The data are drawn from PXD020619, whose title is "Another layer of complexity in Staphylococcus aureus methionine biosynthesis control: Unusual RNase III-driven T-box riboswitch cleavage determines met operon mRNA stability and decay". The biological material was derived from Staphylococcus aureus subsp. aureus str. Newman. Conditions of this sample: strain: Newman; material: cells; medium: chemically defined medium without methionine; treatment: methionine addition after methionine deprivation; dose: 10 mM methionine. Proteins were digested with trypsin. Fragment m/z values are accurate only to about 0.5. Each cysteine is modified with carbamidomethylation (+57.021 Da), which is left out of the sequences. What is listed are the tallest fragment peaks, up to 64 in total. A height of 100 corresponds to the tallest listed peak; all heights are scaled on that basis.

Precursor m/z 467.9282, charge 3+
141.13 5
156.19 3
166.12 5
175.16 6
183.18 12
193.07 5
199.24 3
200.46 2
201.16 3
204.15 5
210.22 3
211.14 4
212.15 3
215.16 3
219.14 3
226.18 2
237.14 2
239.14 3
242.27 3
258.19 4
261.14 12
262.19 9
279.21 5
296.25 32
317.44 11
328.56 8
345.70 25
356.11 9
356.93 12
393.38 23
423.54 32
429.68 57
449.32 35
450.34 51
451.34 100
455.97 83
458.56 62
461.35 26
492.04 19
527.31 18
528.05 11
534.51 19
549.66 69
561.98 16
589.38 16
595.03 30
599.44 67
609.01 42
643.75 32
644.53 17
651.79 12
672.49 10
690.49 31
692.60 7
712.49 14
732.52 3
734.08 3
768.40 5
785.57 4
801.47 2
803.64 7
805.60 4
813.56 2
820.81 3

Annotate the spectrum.
b3^2 at 201.16 | y2 at 204.15 | y3 at 317.44 | y7^2 at 345.70 | b6^2 at 356.93 | y8-18^2 at 393.38 | y12^3 at 429.68 | y5 at 461.35 | b10-18^2 at 534.51 | y6 at 589.38 | b5 at 599.44 | y12^2 at 643.75 | y7-18 at 672.49 | y7 at 690.49 | b6 at 712.49 | y8 at 803.64 | b7 at 813.56

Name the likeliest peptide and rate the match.
DREVVITQSGIGK
Conf.: high, 99%
Runners-up: n/a

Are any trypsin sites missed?
Yes: after R2 (1 in all).